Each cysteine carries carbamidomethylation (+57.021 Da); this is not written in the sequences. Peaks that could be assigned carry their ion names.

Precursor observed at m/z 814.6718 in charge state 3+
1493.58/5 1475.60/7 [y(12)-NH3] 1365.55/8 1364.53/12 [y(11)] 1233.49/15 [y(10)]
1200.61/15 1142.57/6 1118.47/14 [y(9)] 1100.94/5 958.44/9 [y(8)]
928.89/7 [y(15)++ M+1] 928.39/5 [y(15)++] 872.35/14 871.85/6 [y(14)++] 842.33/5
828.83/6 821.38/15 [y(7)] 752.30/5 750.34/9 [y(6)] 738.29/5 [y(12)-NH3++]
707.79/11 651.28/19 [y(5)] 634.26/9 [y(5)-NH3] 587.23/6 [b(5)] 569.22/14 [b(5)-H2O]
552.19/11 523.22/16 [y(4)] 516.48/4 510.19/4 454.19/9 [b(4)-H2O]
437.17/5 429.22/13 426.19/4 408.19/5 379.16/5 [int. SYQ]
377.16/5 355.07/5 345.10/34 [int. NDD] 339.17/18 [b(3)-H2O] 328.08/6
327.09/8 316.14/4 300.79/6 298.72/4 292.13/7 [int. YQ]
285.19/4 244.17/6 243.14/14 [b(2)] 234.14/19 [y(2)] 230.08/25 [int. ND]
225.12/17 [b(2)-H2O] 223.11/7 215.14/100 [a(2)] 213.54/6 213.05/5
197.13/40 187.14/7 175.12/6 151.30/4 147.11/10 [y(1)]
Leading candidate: EINDDLSYQMDCHAVQCESK (prob. 99%)
PTMs: only the fixed ones; Intensity explained: 63%; Bond coverage: 13 of 19; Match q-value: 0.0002; Order not shown by the fragments: E1-I2, N3-D5, S7-Q9, C17-E18

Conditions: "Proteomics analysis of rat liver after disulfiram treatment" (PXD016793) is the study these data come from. The analysed material came from Rattus norvegicus. Recorded for this sample: strain: Sprague-Dawley; material: liver; treatment: none (standard diet alone); dose: 0 mg/kg body weight; medium: standard diet; time: 12 weeks. Proteolysis was carried out with trypsin. Mass spectrometer: Q Exactive. Fragmentation method: HCD.